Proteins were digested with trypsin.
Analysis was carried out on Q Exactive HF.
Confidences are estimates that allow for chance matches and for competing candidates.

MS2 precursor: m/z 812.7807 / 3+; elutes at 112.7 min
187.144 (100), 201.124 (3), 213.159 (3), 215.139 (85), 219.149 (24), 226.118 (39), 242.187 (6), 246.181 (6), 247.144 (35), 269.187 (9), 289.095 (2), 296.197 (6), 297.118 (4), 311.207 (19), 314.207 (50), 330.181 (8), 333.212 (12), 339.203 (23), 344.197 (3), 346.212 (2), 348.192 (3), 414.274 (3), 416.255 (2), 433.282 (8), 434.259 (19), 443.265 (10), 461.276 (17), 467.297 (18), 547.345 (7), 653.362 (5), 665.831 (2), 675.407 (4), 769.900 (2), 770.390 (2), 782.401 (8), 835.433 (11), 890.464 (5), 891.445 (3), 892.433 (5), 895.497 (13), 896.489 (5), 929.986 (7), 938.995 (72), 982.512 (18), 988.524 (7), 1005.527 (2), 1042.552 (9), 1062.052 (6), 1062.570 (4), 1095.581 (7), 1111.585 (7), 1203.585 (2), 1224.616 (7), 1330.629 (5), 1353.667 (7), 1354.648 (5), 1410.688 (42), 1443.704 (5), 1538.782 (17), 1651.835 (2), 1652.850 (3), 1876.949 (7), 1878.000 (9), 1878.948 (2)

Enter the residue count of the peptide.
The peptide is 22 residues long.

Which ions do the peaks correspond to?
- 246.181: y2
- 333.212: y3
- 434.259: y4
- 547.345: y5
- 675.407: y6
- 835.433: y7
- 982.512: y8
- 1095.581: y9
- 1224.616: y10
- 1353.667: y11
- 1410.688: y12
- 1538.782: y13
- 769.900: y13(2+)
- 890.464: y16(2+)
- 1876.949: y17
- 938.995: y17(2+)
- 988.524: y18(2+)
- 1062.052: y19(2+)
- 1111.585: y20(2+)
- 215.139: b2
- 314.207: b3
- 461.276: b4
- 416.255: y4-18
- 929.986: y17-18(2+)
- 296.197: b3-18
- 443.265: b4-18
- 187.144: a2
- 433.282: a4
- 213.159: internal LV
- 219.149: internal VF-28
- 226.118: internal PGA
- 242.187: internal LK
- 247.144: internal VF
- 289.095: internal C(cam)Q
- 339.203: internal PGAL
- 344.197: internal FVP
- 346.212: internal VFV
- 467.297: internal PGALK

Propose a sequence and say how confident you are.
TLVFVPGALKGEEIFC(cam)QITSVK - 0.99

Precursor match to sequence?
Calculation gives m/z 812.7784, hence an error of +2.8 ppm.